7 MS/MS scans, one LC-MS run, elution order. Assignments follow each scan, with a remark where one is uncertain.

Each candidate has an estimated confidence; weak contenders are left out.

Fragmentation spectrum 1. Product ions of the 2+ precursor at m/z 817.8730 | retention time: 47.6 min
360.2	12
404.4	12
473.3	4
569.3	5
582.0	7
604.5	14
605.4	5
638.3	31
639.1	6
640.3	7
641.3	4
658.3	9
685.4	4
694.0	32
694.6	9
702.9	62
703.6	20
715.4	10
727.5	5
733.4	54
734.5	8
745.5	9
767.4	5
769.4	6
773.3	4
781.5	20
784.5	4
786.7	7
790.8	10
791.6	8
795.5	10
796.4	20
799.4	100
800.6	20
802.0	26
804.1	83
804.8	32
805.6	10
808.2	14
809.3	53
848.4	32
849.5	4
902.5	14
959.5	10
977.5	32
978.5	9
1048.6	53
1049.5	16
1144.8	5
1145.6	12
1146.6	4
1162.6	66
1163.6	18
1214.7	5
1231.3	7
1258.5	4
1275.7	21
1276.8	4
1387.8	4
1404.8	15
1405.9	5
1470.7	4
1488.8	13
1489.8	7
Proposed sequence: TEELNAEDEAEKEK 99%
PTMs: none | Molecular formula: C66H107N17O31 | Mass error: -0.3 ppm | Observed mass: 1633.731 Da | Residues the ladder does not order: A10-E11, K12-E13
Fragment assignments:
| m/z | ion |
|---|---|
| 360.2 | b3 |
| 404.4 | y3 |
| 473.3 | b4 |
| 569.3 | b5-H2O |
| 582.0 | y10^2 |
| 604.5 | y5 |
| 605.4 | y5+i |
| 638.3 | y11^2 |
| 640.3 | b6-H2O |
| 658.3 | b6 |
| 694.0 | y12-H2O^2 |
| 702.9 | y12^2 |
| 715.4 | y6-H2O |
| 733.4 | y6 |
| 734.5 | y6+i |
| 767.4 | y13^2 |
| 769.4 | b7-H2O |
| 809.3 | precursor-H2O^2 |
| 848.4 | y7 |
| 849.5 | y7+i |
| 902.5 | b8 |
| 959.5 | y8-H2O |
| 977.5 | y8 |
| 978.5 | y8+i |
| 1048.6 | y9 |
| 1049.5 | y9+i |
| 1145.6 | y10-NH3 |
| 1146.6 | y10-NH3+i |
| 1162.6 | y10 |
| 1163.6 | y10+i |
| 1214.7 | b11-NH3 |
| 1275.7 | y11 |
| 1276.8 | y11+i |
| 1387.8 | y12-NH3 |
| 1404.8 | y12 |
| 1405.9 | y12+i |
| 1470.7 | b13-H2O |
| 1488.8 | b13 |
| 1489.8 | b13+i |

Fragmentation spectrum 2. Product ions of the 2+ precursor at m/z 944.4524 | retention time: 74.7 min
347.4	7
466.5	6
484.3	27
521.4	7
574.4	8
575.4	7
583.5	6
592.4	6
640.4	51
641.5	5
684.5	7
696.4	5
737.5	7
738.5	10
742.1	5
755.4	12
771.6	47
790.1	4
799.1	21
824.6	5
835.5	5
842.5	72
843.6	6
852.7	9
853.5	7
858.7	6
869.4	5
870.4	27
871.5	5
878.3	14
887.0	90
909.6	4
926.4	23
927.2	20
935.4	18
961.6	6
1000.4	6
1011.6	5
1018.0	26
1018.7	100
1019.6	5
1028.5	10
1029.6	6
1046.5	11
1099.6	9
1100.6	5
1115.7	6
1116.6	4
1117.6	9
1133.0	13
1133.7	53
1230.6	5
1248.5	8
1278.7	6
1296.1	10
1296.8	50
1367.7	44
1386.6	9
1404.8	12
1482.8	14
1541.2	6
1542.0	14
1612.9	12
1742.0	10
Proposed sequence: unknown
Observed mass: 1886.890 Da

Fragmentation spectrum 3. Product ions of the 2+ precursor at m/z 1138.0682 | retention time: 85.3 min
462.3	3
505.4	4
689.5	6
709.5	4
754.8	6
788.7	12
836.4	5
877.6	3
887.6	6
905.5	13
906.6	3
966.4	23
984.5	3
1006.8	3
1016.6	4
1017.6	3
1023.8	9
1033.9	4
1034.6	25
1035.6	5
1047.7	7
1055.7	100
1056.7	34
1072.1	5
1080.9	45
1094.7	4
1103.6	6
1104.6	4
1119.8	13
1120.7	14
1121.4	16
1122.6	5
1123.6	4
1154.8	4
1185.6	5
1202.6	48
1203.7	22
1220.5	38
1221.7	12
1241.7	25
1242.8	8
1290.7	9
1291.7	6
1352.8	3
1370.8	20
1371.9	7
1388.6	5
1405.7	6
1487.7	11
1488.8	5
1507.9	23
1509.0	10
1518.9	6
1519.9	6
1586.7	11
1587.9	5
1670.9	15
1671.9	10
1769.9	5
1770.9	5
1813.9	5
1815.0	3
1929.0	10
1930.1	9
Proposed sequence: DNDFIYHESVPAVVQVDSIK 99%
PTMs: none | Molecular formula: C102H155N25O34 | Mass error: +2.2 ppm | Observed mass: 2274.122 Da | Residues the ladder does not order: F4-I5, P11-A12, Q15-V16, S18-K20
Fragment assignments:
| m/z | ion |
|---|---|
| 462.3 | y4 |
| 689.5 | y6 |
| 788.7 | y7 |
| 877.6 | a7 |
| 887.6 | y8 |
| 905.5 | b7 |
| 906.6 | b7+i |
| 966.4 | y17^2 |
| 1016.6 | b8-H2O |
| 1023.8 | y18^2 |
| 1034.6 | b8 |
| 1035.6 | b8+i |
| 1055.7 | y10 |
| 1056.7 | y10+i |
| 1080.9 | y19^2 |
| 1103.6 | b9-H2O |
| 1121.4 | b9 |
| 1122.6 | b9+i |
| 1154.8 | y11 |
| 1202.6 | b10-H2O |
| 1220.5 | b10 |
| 1221.7 | b10+i |
| 1241.7 | y12 |
| 1242.8 | y12+i |
| 1352.8 | y13-H2O |
| 1370.8 | y13 |
| 1371.9 | y13+i |
| 1388.6 | b12 |
| 1487.7 | b13 |
| 1488.8 | b13+i |
| 1507.9 | y14 |
| 1509.0 | y14+i |
| 1586.7 | b14 |
| 1670.9 | y15 |
| 1671.9 | y15+i |
| 1813.9 | b16 |
| 1815.0 | b16+i |
| 1929.0 | b17 |
| 1930.1 | b17+i |

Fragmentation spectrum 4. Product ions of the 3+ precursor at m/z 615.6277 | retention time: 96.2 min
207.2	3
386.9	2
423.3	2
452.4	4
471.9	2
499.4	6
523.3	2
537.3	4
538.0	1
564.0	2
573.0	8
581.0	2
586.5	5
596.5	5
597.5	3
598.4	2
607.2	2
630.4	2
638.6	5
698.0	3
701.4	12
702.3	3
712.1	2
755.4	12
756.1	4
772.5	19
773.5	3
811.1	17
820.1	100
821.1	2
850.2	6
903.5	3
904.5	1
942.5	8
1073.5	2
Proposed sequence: LQC(cam)VRDELM(ox)DFFQK 90%
PTMs: carbamidomethylation on C3 and oxidation on M9 | Molecular formula: C80H125N21O25S2 | Mass error: +0.9 ppm | Observed mass: 1843.861 Da | Residues the ladder does not order: L1-D6, E7-Q13
Fragment assignments:
| m/z | ion |
|---|---|
| 537.3 | y8^2 |
| 755.4 | b6-NH3 |
| 772.5 | b6 |
| 773.5 | b6+i |
| 850.2 | b13^2 |
| 1073.5 | y8 |

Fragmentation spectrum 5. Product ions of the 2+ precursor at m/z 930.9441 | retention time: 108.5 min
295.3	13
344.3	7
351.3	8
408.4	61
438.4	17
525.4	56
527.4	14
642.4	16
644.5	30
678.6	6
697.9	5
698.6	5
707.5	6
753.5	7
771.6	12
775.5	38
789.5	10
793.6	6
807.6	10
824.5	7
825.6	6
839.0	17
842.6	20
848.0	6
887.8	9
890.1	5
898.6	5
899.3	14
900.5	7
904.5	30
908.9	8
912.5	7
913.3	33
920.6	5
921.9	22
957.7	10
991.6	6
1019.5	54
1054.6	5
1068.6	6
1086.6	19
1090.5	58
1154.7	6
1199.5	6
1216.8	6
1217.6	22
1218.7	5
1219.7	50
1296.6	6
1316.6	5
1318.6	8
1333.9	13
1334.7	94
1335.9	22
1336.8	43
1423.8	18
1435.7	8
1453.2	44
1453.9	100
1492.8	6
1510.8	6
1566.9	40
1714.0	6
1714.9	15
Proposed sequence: YWDELYALELENFR 90%
PTMs: none | Molecular formula: C88H121N19O26 | Mass error: +0.3 ppm | Observed mass: 1859.874 Da | Residues the ladder does not order: Y1-L5, E11-R14
Fragment assignments:
| m/z | ion |
|---|---|
| 678.6 | y5 |
| 707.5 | b5 |
| 789.5 | y6-H2O |
| 807.6 | y6 |
| 842.6 | a6 |
| 920.6 | y7 |
| 921.9 | precursor-H2O^2 |
| 991.6 | y8 |
| 1054.6 | b8 |
| 1154.7 | y9 |
| 1296.6 | b10 |

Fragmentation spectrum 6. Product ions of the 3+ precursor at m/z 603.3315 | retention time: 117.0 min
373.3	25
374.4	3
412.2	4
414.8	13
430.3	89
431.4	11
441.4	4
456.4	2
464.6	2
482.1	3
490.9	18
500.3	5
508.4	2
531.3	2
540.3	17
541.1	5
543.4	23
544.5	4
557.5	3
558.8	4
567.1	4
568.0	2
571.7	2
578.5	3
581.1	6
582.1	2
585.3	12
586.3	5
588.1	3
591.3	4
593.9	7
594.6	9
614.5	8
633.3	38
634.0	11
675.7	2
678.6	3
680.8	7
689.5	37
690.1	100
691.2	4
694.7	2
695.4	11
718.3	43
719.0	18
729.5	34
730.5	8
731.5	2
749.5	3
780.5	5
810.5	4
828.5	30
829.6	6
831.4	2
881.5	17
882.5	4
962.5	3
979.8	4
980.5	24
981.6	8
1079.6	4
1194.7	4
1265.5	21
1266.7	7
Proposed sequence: KM(ox)PELTLEDSFKILK 30%
Observed mass: 1806.973 Da
Fragment assignments:
| m/z | ion |
|---|---|
| 373.3 | y3 or b3 |
| 718.3 | b12^2 or y12^2 |

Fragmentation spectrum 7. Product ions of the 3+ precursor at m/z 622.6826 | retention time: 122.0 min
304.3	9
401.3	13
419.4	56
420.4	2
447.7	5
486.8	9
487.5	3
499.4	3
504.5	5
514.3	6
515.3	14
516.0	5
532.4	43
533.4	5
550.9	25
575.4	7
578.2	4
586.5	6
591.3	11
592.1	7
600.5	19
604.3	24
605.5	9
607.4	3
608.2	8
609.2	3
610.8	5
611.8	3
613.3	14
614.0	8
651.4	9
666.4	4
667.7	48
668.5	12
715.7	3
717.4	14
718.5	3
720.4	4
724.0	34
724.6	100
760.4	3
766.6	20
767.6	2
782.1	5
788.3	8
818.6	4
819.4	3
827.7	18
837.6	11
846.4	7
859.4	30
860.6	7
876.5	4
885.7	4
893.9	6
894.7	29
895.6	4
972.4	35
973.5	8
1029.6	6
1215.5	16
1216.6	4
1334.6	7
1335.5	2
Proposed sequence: TSKSKVVELLTNGTNFK 85%
PTMs: none | Molecular formula: C82H140N22O27 | Mass error: +0.1 ppm | Observed mass: 1865.026 Da | Residues the ladder does not order: T1-K5, V6-E8, L10-K17
Fragment assignments:
| m/z | ion |
|---|---|
| 447.7 | y8^2 |
| 486.8 | b9^2 |
| 504.5 | y9^2 |
| 514.3 | b5-H2O |
| 515.3 | b5-NH3 |
| 532.4 | b5 |
| 533.4 | b5+i |
| 613.3 | b6-H2O |
| 667.7 | y12^2 |
| 766.6 | y14-H2O^2 |
| 859.4 | b8 |
| 894.7 | y8 |
| 895.6 | y8+i |
| 972.4 | b9 |
| 973.5 | b9+i |
| 1334.6 | y12 |
| 1335.5 | y12+i |

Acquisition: Organism of origin: Saccharomyces cerevisiae. Sample conditions: material: mother cells; treatment: alpha-factor synchronization; time: one cell cycle after G1 release; fraction: fraction 2. The proteins had been digested by trypsin. MS used: LTQ Orbitrap. Fragments were measured at unit resolution, so match them within 0.5 m/z.